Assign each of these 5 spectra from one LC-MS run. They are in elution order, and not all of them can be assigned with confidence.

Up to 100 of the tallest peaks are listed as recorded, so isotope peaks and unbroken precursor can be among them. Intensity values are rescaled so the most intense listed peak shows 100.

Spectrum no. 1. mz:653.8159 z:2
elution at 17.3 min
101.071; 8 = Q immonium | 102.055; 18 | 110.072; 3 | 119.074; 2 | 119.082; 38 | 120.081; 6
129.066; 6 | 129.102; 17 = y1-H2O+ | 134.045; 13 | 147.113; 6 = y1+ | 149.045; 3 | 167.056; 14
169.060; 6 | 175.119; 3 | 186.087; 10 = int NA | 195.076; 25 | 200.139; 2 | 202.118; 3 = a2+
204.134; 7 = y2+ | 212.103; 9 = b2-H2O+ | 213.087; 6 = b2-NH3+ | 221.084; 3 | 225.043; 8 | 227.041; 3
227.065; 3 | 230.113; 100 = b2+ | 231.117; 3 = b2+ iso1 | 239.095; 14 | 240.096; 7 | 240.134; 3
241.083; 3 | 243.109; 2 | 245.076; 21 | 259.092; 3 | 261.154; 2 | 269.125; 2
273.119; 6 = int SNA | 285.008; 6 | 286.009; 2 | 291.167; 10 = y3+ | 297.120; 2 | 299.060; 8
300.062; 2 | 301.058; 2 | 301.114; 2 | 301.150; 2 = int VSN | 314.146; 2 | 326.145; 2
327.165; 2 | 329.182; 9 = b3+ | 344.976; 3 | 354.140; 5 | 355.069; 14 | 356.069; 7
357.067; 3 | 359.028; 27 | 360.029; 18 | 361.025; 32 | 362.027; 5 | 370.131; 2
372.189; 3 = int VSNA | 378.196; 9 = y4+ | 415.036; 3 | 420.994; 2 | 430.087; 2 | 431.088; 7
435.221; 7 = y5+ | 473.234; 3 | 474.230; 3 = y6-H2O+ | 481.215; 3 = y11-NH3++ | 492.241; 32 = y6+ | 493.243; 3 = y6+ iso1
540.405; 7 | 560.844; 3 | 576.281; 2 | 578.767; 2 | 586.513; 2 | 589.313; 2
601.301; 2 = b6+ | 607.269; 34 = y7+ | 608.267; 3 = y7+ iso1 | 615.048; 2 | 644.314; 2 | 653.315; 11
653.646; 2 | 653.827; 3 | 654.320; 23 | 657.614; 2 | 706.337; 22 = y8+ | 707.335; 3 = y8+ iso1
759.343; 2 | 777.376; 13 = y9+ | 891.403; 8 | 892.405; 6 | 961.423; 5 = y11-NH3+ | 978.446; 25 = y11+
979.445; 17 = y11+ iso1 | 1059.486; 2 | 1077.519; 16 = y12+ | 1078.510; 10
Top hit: TQVSNAVN(deam)GGSSGK, 99%

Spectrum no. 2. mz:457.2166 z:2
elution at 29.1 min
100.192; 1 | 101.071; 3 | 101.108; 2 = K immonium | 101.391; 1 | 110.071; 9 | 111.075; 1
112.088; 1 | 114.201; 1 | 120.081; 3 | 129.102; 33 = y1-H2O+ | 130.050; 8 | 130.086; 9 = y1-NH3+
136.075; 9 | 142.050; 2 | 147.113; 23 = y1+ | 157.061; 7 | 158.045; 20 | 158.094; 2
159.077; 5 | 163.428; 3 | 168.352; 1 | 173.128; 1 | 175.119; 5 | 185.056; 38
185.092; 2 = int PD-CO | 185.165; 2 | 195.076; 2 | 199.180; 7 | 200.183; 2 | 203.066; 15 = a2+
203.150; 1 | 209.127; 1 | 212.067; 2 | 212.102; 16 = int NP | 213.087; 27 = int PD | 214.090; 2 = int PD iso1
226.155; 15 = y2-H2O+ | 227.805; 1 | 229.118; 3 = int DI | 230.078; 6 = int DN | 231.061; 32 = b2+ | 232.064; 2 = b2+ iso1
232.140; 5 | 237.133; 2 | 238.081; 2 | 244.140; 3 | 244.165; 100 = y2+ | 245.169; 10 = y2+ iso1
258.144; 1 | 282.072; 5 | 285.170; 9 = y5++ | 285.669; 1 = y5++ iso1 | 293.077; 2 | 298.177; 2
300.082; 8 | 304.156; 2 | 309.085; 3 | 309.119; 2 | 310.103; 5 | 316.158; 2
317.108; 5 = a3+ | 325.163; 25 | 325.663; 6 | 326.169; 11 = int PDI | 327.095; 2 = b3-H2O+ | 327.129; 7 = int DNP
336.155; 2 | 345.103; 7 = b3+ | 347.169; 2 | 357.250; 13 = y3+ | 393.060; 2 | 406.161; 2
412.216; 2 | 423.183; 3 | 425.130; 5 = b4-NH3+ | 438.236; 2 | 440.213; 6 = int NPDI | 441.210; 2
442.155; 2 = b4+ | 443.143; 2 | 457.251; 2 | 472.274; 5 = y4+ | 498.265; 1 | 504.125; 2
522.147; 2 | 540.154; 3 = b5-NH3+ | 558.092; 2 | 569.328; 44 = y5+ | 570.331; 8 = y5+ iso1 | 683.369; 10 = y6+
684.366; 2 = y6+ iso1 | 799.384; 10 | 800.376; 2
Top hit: N(deam)DNPDIPK, 70% / NDN(deam)PDIPK, 15% / another sequence or form, 15%
Localization is not certain.

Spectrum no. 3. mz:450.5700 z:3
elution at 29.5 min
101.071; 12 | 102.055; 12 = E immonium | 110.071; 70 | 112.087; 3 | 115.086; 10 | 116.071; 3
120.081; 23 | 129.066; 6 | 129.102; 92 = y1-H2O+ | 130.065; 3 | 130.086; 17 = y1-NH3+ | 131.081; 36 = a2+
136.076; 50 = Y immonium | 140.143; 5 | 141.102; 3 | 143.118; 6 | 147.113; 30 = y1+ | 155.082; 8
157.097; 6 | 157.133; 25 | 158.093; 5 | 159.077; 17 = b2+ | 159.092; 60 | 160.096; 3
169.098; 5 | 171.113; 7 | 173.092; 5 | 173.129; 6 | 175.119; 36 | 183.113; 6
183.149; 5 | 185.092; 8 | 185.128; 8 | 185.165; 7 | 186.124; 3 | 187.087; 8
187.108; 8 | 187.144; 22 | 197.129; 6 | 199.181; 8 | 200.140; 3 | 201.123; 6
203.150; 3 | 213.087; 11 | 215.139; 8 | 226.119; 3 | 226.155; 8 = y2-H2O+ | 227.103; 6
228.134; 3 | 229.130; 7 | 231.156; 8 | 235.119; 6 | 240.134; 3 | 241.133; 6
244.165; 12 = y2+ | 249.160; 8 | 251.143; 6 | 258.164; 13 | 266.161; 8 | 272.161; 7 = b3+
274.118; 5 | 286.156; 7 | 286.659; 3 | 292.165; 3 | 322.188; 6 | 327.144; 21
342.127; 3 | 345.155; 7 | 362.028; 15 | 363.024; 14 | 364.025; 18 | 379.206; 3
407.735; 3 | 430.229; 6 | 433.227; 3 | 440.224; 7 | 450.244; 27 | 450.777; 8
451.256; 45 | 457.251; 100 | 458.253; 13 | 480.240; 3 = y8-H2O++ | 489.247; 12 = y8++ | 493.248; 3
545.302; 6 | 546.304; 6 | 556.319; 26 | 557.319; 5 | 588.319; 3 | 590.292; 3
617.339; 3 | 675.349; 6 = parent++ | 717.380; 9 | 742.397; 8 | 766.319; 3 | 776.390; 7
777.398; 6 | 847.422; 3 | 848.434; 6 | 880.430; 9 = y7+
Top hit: SALTPDETYKPK, 85% / another sequence or form, 15%

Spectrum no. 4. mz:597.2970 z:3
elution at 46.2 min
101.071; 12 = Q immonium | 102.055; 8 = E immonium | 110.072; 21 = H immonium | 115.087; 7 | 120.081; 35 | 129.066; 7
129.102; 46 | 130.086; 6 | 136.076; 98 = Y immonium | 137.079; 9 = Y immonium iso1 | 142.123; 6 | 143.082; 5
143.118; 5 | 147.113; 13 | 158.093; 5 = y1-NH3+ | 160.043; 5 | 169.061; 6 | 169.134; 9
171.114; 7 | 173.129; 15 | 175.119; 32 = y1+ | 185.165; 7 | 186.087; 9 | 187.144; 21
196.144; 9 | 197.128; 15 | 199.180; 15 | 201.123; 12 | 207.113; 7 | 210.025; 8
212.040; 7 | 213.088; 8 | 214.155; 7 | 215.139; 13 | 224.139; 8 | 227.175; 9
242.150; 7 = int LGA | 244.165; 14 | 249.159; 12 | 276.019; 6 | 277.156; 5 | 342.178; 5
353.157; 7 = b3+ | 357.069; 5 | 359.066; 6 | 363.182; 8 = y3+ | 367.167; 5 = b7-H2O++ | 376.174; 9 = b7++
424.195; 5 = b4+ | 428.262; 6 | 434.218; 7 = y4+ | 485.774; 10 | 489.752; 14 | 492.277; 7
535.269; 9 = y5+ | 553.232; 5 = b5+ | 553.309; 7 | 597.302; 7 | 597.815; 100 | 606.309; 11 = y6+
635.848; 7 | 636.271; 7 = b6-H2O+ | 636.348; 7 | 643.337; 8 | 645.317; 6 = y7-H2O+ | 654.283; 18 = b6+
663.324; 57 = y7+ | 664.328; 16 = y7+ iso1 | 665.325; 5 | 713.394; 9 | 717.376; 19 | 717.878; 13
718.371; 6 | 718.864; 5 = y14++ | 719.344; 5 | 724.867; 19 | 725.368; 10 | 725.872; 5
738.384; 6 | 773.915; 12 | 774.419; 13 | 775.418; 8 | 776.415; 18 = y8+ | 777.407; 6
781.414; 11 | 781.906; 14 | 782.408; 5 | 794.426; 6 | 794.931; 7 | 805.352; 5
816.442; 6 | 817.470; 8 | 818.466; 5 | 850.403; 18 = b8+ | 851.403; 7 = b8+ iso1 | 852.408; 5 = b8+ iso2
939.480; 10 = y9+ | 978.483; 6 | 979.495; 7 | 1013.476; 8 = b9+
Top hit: SQHAETPVYLGATAGMR at M+1, 99%

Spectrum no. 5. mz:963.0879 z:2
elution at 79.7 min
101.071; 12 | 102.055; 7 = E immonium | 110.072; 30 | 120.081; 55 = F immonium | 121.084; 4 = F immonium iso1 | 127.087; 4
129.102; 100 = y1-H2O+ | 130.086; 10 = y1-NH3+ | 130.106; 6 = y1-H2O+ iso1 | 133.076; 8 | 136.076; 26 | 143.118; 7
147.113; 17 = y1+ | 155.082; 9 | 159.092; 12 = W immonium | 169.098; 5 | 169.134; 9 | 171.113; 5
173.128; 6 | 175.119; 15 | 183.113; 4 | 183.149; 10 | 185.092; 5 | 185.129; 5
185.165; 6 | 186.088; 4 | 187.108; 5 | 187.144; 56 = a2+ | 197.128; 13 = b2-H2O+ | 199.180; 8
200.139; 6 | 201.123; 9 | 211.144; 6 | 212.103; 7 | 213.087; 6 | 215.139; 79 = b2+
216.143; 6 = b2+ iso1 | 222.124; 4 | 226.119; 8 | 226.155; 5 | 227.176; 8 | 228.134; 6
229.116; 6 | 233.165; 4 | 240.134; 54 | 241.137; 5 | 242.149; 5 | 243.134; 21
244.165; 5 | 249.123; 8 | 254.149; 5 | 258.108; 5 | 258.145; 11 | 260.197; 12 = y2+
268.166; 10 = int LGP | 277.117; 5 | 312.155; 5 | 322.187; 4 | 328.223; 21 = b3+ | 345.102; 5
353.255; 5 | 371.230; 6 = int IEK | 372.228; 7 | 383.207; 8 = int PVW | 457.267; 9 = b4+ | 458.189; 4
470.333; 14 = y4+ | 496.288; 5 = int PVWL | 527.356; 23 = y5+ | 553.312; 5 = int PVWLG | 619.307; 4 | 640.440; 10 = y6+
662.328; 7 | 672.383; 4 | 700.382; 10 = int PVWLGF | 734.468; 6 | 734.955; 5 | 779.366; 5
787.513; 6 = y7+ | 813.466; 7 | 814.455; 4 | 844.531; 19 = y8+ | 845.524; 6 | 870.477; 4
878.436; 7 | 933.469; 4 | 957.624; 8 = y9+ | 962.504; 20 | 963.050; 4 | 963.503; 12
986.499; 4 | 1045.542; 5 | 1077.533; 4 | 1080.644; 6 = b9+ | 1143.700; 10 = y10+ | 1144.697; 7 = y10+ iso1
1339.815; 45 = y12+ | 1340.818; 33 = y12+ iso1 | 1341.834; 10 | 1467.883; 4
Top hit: TIIEKPVWLGFLGPIIK at M+1, 99%

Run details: This one is from Sus scrofa domesticus. The sample: strain: primary endometrial cells; material: extracellular vesicles from cell culture medium; medium: DMEM without fetal bovine serum. The digest was prepared with trypsin. Run on Q Exactive.